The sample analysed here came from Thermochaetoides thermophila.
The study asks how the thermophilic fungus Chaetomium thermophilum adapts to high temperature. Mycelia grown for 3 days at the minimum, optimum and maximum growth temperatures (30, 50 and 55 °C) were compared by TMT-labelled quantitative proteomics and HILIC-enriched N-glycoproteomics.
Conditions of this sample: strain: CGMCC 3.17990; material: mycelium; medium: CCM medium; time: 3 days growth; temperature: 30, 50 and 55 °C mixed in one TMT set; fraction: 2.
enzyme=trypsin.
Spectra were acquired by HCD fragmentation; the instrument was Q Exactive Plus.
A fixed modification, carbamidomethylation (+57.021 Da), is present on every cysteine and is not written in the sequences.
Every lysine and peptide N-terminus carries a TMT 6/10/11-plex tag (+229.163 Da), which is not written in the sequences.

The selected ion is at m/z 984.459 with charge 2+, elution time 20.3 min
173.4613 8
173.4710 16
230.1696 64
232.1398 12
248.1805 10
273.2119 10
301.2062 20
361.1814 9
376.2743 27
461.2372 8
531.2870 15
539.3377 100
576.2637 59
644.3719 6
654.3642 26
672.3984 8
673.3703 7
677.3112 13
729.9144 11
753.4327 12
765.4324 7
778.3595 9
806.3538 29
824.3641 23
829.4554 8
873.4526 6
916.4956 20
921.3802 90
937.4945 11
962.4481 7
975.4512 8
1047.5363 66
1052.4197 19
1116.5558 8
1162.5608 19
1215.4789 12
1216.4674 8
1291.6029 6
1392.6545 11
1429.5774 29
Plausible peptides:
- ACDTEN[+0.9840]MYVDYK 0.99
Modified residues: deamidation on N6
Molecular formula: C79[13C]8H132N16[15N]2O29S2
Monoisotopic mass: 1966.9058 Da
Matched intensity: 79%
Protein: Pyruvate kinase (CTHT_0017880, G0S2N6)
Residues: 133-144
Neutral mass: 1966.903 Da
Residues the ladder does not order: none
Peak labels: y_1 (376.2743), y_2 (539.3377), y_3 (654.3642), y_4 (753.4327), y_5 (916.4956), y_6 (1047.5363), y_7 (1162.5608), y_8 (1291.6029), y_9 (1392.6545), b_1 (301.2062), b_2 (461.2372), b_3 (576.2637), b_4 (677.3112), b_5 (806.3538), b_6 (921.3802), b_7 (1052.4197), b_8 (1215.4789), b_10 (1429.5774), a_1 (273.2119), a_5 (778.3595), precursor-H2O++ (975.4512), cleaved tag (230.1696)